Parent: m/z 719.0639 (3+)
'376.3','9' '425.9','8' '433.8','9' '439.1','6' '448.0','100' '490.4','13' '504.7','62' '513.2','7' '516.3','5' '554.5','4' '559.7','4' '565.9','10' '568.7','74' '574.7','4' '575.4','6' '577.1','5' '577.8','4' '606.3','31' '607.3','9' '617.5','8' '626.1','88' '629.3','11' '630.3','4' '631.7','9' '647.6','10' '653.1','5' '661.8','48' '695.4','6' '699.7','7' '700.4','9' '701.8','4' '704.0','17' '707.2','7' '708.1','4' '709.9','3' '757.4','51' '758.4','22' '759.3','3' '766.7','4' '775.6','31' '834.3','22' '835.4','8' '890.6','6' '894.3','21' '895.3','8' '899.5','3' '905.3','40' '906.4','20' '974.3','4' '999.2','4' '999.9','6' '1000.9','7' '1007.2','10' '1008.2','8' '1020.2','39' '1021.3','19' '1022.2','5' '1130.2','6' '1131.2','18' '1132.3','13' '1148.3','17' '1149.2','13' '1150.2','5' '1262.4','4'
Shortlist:
- (+229.16)-QASIQHIQN(+0.98)AIDTEK(+229.16) | 0.75
- (+229.16)-QASIQHIQ(+0.98)NAIDTEK(+229.16) | 0.15
- (+229.16)-QASIQ(+0.98)HIQNAIDTEK(+229.16) | 0.05
The peaks do not settle the modification site.
Peak identities for the leading candidate:
y1+	376.3
y3+	606.3
y5+	834.3
y6+	905.3
y7+	1020.2
y8+	1148.3
y8++	574.7
y9++	631.7
y10++	699.7
y14++	899.5
b3+	516.3
b4+	629.3
b5+	757.4
b6+	894.3
b6++	448.0
b7+	1007.2
b7++	504.7
b8++	568.7
b9++	626.1
b10++	661.8
b12++	775.6
y8-H2O++	565.9
y3+ 13C	607.3
b4+ 13C	630.3
b5+ 13C	758.4
y5+ 13C	835.4
b6+ 13C	895.3
y6+ 13C	906.4
b7+ 13C	1008.2
y7+ 13C	1021.3
y8+ 13C	1149.2

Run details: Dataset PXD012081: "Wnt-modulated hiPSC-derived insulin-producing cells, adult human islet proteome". Species sampled: Homo sapiens. Recorded for this sample: run type: fraction series; material: hiPSC-derived pancreatic endocrine cells and adult pancreatic islets (mixed in TMT pool); extract: basic pH reversed-phase peptide fraction. Protease used: trypsin. Measured on Orbitrap Fusion (CID). MS2 resolution: low (0.5 m/z tolerance).